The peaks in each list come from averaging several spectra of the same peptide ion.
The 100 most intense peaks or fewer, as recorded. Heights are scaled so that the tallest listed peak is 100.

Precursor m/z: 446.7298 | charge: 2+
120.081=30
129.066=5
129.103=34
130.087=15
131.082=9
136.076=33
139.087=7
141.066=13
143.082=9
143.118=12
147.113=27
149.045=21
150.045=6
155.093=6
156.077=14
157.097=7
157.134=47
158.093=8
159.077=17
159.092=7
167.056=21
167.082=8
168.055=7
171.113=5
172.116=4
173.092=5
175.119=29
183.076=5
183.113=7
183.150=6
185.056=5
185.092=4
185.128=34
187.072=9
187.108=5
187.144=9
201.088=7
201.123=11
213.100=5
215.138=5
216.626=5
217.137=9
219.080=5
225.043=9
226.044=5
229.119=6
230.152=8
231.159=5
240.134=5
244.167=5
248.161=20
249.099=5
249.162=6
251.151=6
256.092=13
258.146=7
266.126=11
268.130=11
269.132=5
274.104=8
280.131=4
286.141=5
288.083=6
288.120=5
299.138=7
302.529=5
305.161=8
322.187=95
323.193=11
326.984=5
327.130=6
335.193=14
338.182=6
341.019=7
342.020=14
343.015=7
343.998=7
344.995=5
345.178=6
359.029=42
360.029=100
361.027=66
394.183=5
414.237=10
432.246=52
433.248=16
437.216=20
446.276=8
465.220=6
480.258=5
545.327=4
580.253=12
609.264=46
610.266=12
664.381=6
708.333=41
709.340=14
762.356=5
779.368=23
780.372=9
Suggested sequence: LAVGDDFR [0.99]
Chemical formula: C39H61N11O13 | Calculated monoisotopic mass: 891.4450 Da | Bond coverage: 6 of 7 | Source protein: Bifunctional riboflavin kinase/FMN adenylyltransferase (ribF, P0AG40) | Taxon: Escherichia coli | Stretches of unproven order: G4-D5
Ions assigned:
ion	m/z
y1	175.119
y2	322.187
y3	437.216
y5	609.264
y6	708.333
y7	779.368
b2	185.128
y1-NH3	158.093
y2-NH3	305.161
a2	157.134
internal GDD	288.083
F immonium	120.081
y2 iso1	323.193
y5 iso1	610.266
y6 iso1	709.340
y7 iso1	780.372

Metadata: Source species: Escherichia coli. Acquired with HCD fragmentation.